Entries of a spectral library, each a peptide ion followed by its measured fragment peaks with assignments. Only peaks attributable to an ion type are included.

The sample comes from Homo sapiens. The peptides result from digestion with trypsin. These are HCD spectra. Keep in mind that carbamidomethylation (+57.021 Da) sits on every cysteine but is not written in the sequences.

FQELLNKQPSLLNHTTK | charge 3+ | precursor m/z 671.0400
101.071 106 immonium Q
102.055 57 immonium E
110.071 207 immonium H
120.081 999 immonium F
129.102 959 y1-H2O
130.086 149 y1-NH3
147.113 267 y1
259.107 118 b2-NH3
276.133 247 b2
405.172 104 b3
484.289 55 internal LNKQ
486.267 53 y4
505.787 65 y9++
600.310 68 y5
662.358 97 internal PSLLNH
713.393 82 y6
913.511 60 y8
1010.563 366 y9
How sure: very high, 99%

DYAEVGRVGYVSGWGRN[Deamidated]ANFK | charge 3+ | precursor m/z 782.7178
120.080 184 immonium F
129.102 149 y1-H2O
130.086 120 y1-NH3
136.075 202 immonium Y
147.113 236 y1
159.091 70 immonium W
201.086 57 internal AE
235.108 20 internal YA
251.102 999 a2
279.097 432 b2
294.181 235 y2
350.134 202 b3
364.149 18 internal YAE
408.225 30 y3
451.181 25 a4
479.177 87 b4
479.260 100 y4
594.282 21 y5
790.382 21 y7-NH3
791.368 31 b7
807.407 66 y7
884.947 33 y16++
925.472 19 y17-H2O++
934.470 114 y17++
947.458 100 b9
990.487 38 y18-NH3++
993.486 49 y8
999.000 90 y18++
1026.011 50 y19-NH3++
1026.980 202 b19++
1034.517 206 y19++
1050.507 97 y9
1082.524 28 a10
1100.511 45 b20++
1110.519 167 b10
1120.513 39 y10-NH3
1137.543 221 y10
1209.584 46 b11
1236.614 36 y11
1296.618 26 b12
1353.644 41 b13
How sure: high, 85%
Alternative assignments: DYAEVGRVGYVSGWGRNAN[Deamidated]FK [very low, 15%]

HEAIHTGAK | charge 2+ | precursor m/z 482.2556
110.072 999 immonium H
129.103 168 y1-H2O
130.086 95 y1-NH3
147.113 127 y1
157.133 25 internal AI-CO
185.127 37 internal AI
200.139 29 y2-H2O
218.151 80 y2
239.114 218 a2
249.098 92 b2-H2O
267.108 378 b2
275.171 128 y3
294.651 32 b5++
320.136 42 b3-H2O
322.189 47 internal AIH
338.144 83 b3
364.677 128 b7-H2O++
373.682 51 b7++
376.219 139 y4
409.201 98 b8++
423.234 82 a4
451.230 138 b4
473.249 176 precursor-H2O++
495.265 38 y5-H2O
513.277 111 y5
697.403 290 y7
808.423 112 y8-H2O
826.442 262 y8
How sure: very high, 99%

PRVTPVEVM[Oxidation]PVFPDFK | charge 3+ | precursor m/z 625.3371
102.056 110 immonium E
120.081 491 immonium F
129.103 162 y1-H2O
130.087 71 y1-NH3
147.113 130 y1
169.134 223 internal PV-CO
173.129 70 internal VT-CO
197.129 178 internal PV
201.124 54 internal VT
213.087 114 internal PD
276.169 111 b5++
294.181 438 y2
325.703 56 b6++
344.197 74 internal PVF
360.155 135 internal FPD
390.224 255 b7++
409.208 48 y3
425.228 58 y7++
439.759 96 b8++
454.277 126 b4
506.261 540 y4
556.277 94 internal PVFPD
622.405 106 a6
635.319 49 y5-H2O
650.399 240 b6
653.330 311 y5
751.447 115 a7
752.400 60 y6
779.442 999 b7
831.441 73 y7-H2O
849.452 746 y7
850.516 104 a8
878.511 303 b8
1025.545 101 b9
How sure: very high, 99%